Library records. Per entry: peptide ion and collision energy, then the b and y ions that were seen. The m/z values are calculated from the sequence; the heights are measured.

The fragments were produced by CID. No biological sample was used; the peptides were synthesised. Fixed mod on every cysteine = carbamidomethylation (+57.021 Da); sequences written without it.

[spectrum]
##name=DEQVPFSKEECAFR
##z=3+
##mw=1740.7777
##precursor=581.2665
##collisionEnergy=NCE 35
MZ | Intensity | label
---: | ---: | ---:
175.119 | 0.01 | y1
197.116 | 0.01 | y3(2+)
245.077 | 0.04 | b2
277.131 | 0.01 | y4(2+)
322.187 | 0.01 | y2
373.135 | 0.11 | b3
393.224 | 0.02 | y3
406.174 | 0.02 | y6(2+)
466.230 | 0.01 | b8(2+)
470.221 | 0.02 | y7(2+)
472.204 | 0.23 | b4
513.737 | 0.01 | y8(2+)
530.751 | 0.03 | b9(2+)
553.255 | 0.19 | y4
569.257 | 0.11 | b5
587.271 | 0.01 | y9(2+)
595.272 | 0.03 | b10(2+)
635.798 | 1.00 | y10(2+)
675.288 | 0.02 | b11(2+)
682.298 | 0.02 | y5
685.332 | 0.19 | y11(2+)
710.806 | 0.02 | b12(2+)
716.325 | 0.01 | b6
749.361 | 0.18 | y12(2+)
784.340 | 0.01 | b13(2+)
803.357 | 0.01 | b7
811.340 | 0.01 | y6
931.452 | 0.01 | b8
939.435 | 0.01 | y7
1026.467 | 0.01 | y8
1060.495 | 0.01 | b9
1189.537 | 0.01 | b10

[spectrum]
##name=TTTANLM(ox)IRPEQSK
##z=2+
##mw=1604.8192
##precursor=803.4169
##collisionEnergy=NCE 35
MZ | Intensity | label
---: | ---: | ---:
234.145 | 0.05 | y2
304.150 | 0.04 | b3
362.203 | 0.19 | y3
375.187 | 0.03 | b4
429.246 | 0.02 | y7(2+)
489.230 | 0.07 | b5
491.246 | 0.04 | y4
558.298 | 0.06 | b10(2+)
559.305 | 0.09 | y9(2+)
588.299 | 0.98 | y5
602.314 | 0.13 | b6
616.327 | 0.32 | y10(2+)
622.819 | 0.05 | b11(2+)
651.845 | 0.40 | y11(2+)
686.848 | 0.07 | b12(2+)
702.369 | 0.92 | y12(2+)
730.364 | 0.20 | b13(2+)
744.400 | 1.00 | y6
749.350 | 0.55 | b7
752.893 | 0.18 | y13(2+)
857.484 | 0.52 | y7
862.434 | 0.07 | b8
1004.519 | 0.59 | y8
1018.535 | 0.92 | b9
1115.588 | 0.01 | b10
1117.603 | 0.32 | y9
1231.646 | 0.34 | y10
1244.630 | 0.33 | b11
1302.683 | 0.14 | y11
1372.689 | 0.20 | b12
1403.731 | 0.07 | y12
1459.721 | 0.12 | b13

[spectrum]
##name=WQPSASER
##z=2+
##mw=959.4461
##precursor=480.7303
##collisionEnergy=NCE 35
MZ | Intensity | label
---: | ---: | ---:
175.119 | 0.01 | y1
304.162 | 0.01 | y2
315.145 | 0.68 | b2
323.661 | 0.02 | y6(2+)
387.691 | 0.01 | y7(2+)
391.194 | 0.01 | y3
412.198 | 0.01 | b3
462.231 | 0.01 | y4
499.230 | 0.01 | b4
549.263 | 0.01 | y5
570.267 | 0.01 | b5
646.315 | 1.00 | y6
657.299 | 0.01 | b6
774.374 | 0.01 | y7
786.342 | 0.01 | b7

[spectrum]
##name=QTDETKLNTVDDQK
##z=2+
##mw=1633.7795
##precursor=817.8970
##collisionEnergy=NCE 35
MZ | Intensity | label
---: | ---: | ---:
230.114 | 0.01 | b2
275.171 | 0.80 | y2
345.140 | 0.03 | b3
390.198 | 0.76 | y3
408.709 | 0.01 | b7(2+)
410.196 | 0.01 | y7(2+)
474.183 | 0.11 | b4
505.225 | 0.44 | y4
516.254 | 0.01 | b9(2+)
565.788 | 0.03 | b10(2+)
575.231 | 0.10 | b5
581.309 | 0.32 | y10(2+)
604.294 | 0.22 | y5
623.302 | 0.02 | b11(2+)
645.830 | 0.29 | y11(2+)
680.815 | 0.06 | b12(2+)
703.326 | 0.34 | b6
703.344 | 0.34 | y12(2+)
705.341 | 0.37 | y6
744.844 | 0.32 | b13(2+)
753.868 | 0.38 | y13(2+)
819.384 | 0.02 | y7
930.453 | 0.09 | b8
932.468 | 0.79 | y8
1031.500 | 0.08 | b9
1060.563 | 0.34 | y9
1130.569 | 0.20 | b10
1161.611 | 0.46 | y10
1245.596 | 0.51 | b11
1290.654 | 0.21 | y11
1360.623 | 1.00 | b12
1405.681 | 0.11 | y12
1488.681 | 0.09 | b13

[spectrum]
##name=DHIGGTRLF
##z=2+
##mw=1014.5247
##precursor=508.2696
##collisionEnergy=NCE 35
MZ | Intensity | label
---: | ---: | ---:
166.086 | 0.02 | y1
240.614 | 0.01 | b5(2+)
253.093 | 0.60 | b2
268.663 | 0.01 | y4(2+)
279.170 | 0.02 | y2
291.138 | 0.01 | b6(2+)
297.174 | 0.01 | y5(2+)
325.685 | 0.01 | y6(2+)
366.177 | 0.50 | b3
369.188 | 0.06 | b7(2+)
423.199 | 0.05 | b4
425.730 | 0.19 | b8(2+)
435.271 | 0.03 | y3
450.756 | 0.23 | y8(2+)
480.220 | 0.02 | b5
536.319 | 0.03 | y4
581.268 | 0.01 | b6
593.341 | 0.14 | y5
650.362 | 1.00 | y6
737.369 | 0.02 | b7
763.446 | 0.59 | y7
850.453 | 0.01 | b8
900.505 | 0.01 | y8

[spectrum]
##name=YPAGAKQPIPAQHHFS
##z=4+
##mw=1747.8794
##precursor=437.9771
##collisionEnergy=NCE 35
MZ | Intensity | label
---: | ---: | ---:
176.417 | 0.01 | y4(3+)
219.103 | 0.01 | y5(3+)
253.118 | 0.04 | y2
261.123 | 0.05 | b2
264.122 | 0.01 | y4(2+)
275.133 | 0.01 | y7(3+)
294.661 | 0.02 | b6(2+)
328.151 | 0.01 | y5(2+)
332.160 | 0.02 | b3
345.179 | 0.07 | y9(3+)
358.690 | 0.03 | b7(2+)
363.670 | 0.02 | y6(2+)
387.865 | 0.05 | y10(3+)
389.182 | 0.03 | b4
390.177 | 0.04 | y3
412.196 | 0.33 | y7(2+)
430.563 | 0.01 | y11(3+)
453.910 | 0.02 | b13(3+)
454.242 | 0.02 | y12(3+)
460.219 | 0.04 | b5
463.758 | 0.12 | b9(2+)
468.738 | 0.02 | y8(2+)
473.249 | 0.08 | y13(3+)
496.928 | 0.42 | y14(3+)
499.597 | 0.07 | b14(3+)
512.285 | 0.01 | b10(2+)
517.264 | 0.49 | y9(2+)
527.236 | 0.06 | y4
529.279 | 1.00 | y15(3+)
547.803 | 0.03 | b11(2+)
548.620 | 0.05 | b15(3+)
581.294 | 0.01 | y10(2+)
588.314 | 0.20 | b6
645.341 | 0.01 | y11(2+)
655.295 | 0.02 | y5
680.362 | 0.03 | b13(2+)
709.370 | 0.03 | y13(2+)
716.373 | 0.01 | b7
726.332 | 0.01 | y6
748.891 | 0.01 | b14(2+)
793.415 | 0.01 | y15(2+)
813.425 | 0.01 | b8
822.426 | 0.01 | b15(2+)
823.385 | 0.28 | y7
926.509 | 0.01 | b9
1222.658 | 0.01 | b12